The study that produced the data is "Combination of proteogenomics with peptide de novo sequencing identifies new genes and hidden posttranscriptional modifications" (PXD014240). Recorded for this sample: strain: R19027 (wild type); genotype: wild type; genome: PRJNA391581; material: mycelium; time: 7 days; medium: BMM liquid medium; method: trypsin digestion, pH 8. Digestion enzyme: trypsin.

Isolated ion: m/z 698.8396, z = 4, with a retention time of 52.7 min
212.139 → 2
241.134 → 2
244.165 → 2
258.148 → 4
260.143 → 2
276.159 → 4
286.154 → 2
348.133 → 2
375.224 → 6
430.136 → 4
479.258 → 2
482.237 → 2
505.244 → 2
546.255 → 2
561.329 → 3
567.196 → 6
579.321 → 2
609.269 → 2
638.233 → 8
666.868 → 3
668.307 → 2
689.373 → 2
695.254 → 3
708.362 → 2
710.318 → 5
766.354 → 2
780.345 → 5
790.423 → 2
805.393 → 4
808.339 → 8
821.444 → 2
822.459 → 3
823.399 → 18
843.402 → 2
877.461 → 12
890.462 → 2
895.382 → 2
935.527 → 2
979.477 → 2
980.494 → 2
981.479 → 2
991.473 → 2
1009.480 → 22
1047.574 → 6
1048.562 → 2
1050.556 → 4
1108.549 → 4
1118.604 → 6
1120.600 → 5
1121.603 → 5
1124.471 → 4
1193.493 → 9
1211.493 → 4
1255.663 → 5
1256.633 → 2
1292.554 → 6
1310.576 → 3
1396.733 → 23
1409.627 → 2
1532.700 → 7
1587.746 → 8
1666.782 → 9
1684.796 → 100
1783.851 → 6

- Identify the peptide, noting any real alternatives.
  MKGYETLWVPGC[Carbamidomethyl]DHAGISTQSVVEK (high)

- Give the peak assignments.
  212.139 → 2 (none)
241.134 → 2 (none)
244.165 → 2 (none)
258.148 → 4 (y2-H2O)
260.143 → 2 (b2)
276.159 → 4 (y2)
286.154 → 2 (int(WV))
348.133 → 2 (none)
375.224 → 6 (y3)
430.136 → 4 (int(PGC[Carbamidomethyl]D))
479.258 → 2 (none)
482.237 → 2 (none)
505.244 → 2 (b8^2)
546.255 → 2 (none)
561.329 → 3 (y5)
567.196 → 6 (int(PGC[Carbamidomethyl]DH))
579.321 → 2 (none)
609.269 → 2 (b5)
638.233 → 8 (int(PGC[Carbamidomethyl]DHA))
666.868 → 3 (none)
668.307 → 2 (b18^3)
689.373 → 2 (y6)
695.254 → 3 (none)
708.362 → 2 (none)
710.318 → 5 (b6)
766.354 → 2 (none)
780.345 → 5 (none)
790.423 → 2 (y7)
805.393 → 4 (b7-H2O)
808.339 → 8 (none)
821.444 → 2 (none)
822.459 → 3 (none)
823.399 → 18 (b7)
843.402 → 2 (none)
877.461 → 12 (y8)
890.462 → 2 (none)
895.382 → 2 (none)
935.527 → 2 (none)
979.477 → 2 (none)
980.494 → 2 (none)
981.479 → 2 (a8)
991.473 → 2 (b8-H2O)
1009.480 → 22 (b8)
1047.574 → 6 (y10)
1048.562 → 2 (none)
1050.556 → 4 (none)
1108.549 → 4 (b9)
1118.604 → 6 (y11)
1120.600 → 5 (none)
1121.603 → 5 (none)
1124.471 → 4 (none)
1193.493 → 9 (none)
1211.493 → 4 (none)
1255.663 → 5 (y12)
1256.633 → 2 (none)
1292.554 → 6 (none)
1310.576 → 3 (none)
1396.733 → 23 (none)
1409.627 → 2 (none)
1532.700 → 7 (none)
1587.746 → 8 (y15)
1666.782 → 9 (y16-H2O)
1684.796 → 100 (y16)
1783.851 → 6 (y17)

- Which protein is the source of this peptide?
  Valine--tRNA ligase, mitochondrial (SMACR_05409, A0A8S8ZMW2), residues 198 to 222.

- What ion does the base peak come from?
  That's y16 at m/z 1684.796, in other words the last 16 residues (PGCDHAGISTQSVVEK), charge 1+.

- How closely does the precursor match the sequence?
  The error is -0.6 ppm, given a calculated m/z of 698.8400.

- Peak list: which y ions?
  y2, y3, y5, y6, y7, y8, y10, y11, y12, y15, y16 and y17.